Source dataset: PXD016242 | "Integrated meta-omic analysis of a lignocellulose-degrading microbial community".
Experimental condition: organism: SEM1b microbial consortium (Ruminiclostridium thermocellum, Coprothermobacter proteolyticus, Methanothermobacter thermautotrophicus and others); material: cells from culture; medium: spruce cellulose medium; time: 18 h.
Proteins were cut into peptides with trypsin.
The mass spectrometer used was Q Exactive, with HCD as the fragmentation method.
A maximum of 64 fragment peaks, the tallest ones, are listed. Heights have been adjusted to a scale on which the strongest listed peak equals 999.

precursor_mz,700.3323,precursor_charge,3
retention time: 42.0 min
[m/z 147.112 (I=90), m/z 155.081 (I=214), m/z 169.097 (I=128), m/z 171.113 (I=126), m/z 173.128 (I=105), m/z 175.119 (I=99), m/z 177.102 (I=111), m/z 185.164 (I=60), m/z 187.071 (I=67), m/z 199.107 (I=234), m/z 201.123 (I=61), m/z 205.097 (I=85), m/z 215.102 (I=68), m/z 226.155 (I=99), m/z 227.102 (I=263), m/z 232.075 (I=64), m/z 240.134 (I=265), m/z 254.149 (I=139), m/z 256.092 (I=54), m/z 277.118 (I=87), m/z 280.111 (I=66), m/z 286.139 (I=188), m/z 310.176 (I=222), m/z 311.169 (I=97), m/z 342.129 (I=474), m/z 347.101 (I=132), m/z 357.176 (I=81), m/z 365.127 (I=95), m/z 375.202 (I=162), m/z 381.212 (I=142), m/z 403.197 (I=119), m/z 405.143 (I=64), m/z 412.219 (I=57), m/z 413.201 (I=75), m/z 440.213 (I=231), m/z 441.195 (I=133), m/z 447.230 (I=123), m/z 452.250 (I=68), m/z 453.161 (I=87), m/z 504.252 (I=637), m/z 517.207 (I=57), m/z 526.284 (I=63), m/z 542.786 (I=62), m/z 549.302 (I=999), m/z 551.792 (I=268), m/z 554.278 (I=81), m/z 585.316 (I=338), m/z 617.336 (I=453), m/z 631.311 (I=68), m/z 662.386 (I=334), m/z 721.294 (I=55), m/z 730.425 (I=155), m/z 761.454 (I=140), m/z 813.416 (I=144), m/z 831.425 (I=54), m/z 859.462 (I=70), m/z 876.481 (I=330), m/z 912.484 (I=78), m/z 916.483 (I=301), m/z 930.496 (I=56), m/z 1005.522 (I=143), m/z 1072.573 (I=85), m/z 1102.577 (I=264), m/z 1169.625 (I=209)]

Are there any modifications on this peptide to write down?
Yes. Mods: carbamidomethylation on C5.

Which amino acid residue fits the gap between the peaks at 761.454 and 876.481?
The interval measures 115.027 and matches aspartate (D), residue mass 115.027.

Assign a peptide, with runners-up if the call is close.
AVDAC(+57.02)FGFEPEDVLPAAYK
Reliability: 99%

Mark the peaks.
mz,ion
147.112,y1 +K
310.176,y2 +Y
381.212,y3 +A
452.250,y4 +A
549.302,y5 +P
662.386,y6 +L
761.454,y7 +V
876.481,y8 +D
1005.522,y9 +E
1102.577,y10 +P
551.792,y10^2+
171.113,b2 +AV
286.139,b3 +D
357.176,b4 +A
517.207,b5 +C(+57.02)
721.294,b7 +FG
859.462,y8-17
542.786,y10-18^2+
240.134,int(PAA)
342.129,int(PED)
347.101,int(DAC(+57.02))
365.127,int(C(+57.02)FG)
403.197,int(PAAY)
441.195,int(PEDV)
554.278,int(PEDVL)
Likely also present: TVAAM(+15.99)DLLVPGVGEIIGGSQR (3+, m/z 700.38): y1 175.119, b2 201.123, y4 447.230, y5 504.252, y6 617.336, b8 831.425, y9 916.483, b9 930.496, y11 1072.573, y12 1169.625